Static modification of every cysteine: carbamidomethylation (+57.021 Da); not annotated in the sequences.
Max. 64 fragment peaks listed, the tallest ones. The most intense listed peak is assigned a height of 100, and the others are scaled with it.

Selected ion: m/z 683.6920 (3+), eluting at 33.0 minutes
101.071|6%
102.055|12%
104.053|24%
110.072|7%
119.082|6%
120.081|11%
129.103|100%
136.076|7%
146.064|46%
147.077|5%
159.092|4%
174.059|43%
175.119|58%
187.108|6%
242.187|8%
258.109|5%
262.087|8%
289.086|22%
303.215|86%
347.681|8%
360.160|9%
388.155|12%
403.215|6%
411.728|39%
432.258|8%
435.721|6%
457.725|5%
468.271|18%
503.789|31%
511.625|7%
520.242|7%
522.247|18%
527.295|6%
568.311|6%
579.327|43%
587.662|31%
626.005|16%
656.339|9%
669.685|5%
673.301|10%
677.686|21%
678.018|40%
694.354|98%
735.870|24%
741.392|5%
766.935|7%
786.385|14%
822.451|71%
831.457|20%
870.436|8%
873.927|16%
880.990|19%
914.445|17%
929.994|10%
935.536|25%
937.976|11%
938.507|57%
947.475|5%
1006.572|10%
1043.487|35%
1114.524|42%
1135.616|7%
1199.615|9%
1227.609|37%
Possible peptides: {"[Acetyl]-MDVERLQEALKDFEKR": "confident, 99%"}
Mods: acetylation on the N-terminus; Calculated monoisotopic mass: 2048.0361 Da; Error: +8.8 ppm; Protein match: Serine/threonine-protein phosphatase 4 regulatory subunit 2 (PPP4R2, Q9NY27); Species: Homo sapiens; Precursor neutral mass: 2048.054 Da
Assignments: imm(Q) = 101.071 | imm(E) = 102.055 | imm(M) = 104.053 | imm(F) = 120.081 | a1 = 146.064 | b1 = 174.059 | y1 = 175.119 | internal LK = 242.187 | internal QE = 258.109 | b2 = 289.086 | y2 = 303.215 | y5++ = 347.681 | a3 = 360.160 | b3 = 388.155 | y6-NH3++ = 403.215 | y6++ = 411.728 | y3 = 432.258 | b7++ = 457.725 | y7++ = 468.271 | y8++ = 503.789 | internal KDFE = 520.242 | b8++ = 522.247 | internal ERLQ = 527.295 | y9++ = 568.311 | y4 = 579.327 | y14+++ = 587.662 | y15+++ = 626.005 | b5 = 673.301 | precursor-H2O+++ = 677.686 | precursor-NH3+++ = 678.018 | y5 = 694.354 | b12++ = 735.870 | y12++ = 766.935 | b6 = 786.385 | y6 = 822.451 | y13++ = 831.457 | b14++ = 873.927 | y14++ = 880.990 | b7 = 914.445 | y15-NH3++ = 929.994 | y7 = 935.536 | b15++ = 937.976 | y15++ = 938.507 | y8 = 1006.572 | b8 = 1043.487 | b9 = 1114.524 | y9 = 1135.616 | a10 = 1199.615 | b10 = 1227.609

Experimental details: This one is from Homo sapiens. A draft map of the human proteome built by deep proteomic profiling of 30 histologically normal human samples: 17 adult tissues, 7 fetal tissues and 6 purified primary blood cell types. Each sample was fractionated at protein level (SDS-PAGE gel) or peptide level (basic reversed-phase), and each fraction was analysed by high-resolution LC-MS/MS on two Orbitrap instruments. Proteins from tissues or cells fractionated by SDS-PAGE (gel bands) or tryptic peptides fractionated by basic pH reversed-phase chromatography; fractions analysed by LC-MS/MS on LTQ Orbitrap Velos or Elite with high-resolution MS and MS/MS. Conditions of this sample: clinical group: histologically normal; time: fetal; material: ovary; extract: basic reversed-phase peptide fractionation; method: basic reversed-phase fractionation, LTQ Orbitrap Velos; fraction: 15. Proteolytic enzyme: trypsin. Ion dissociation was performed by HCD.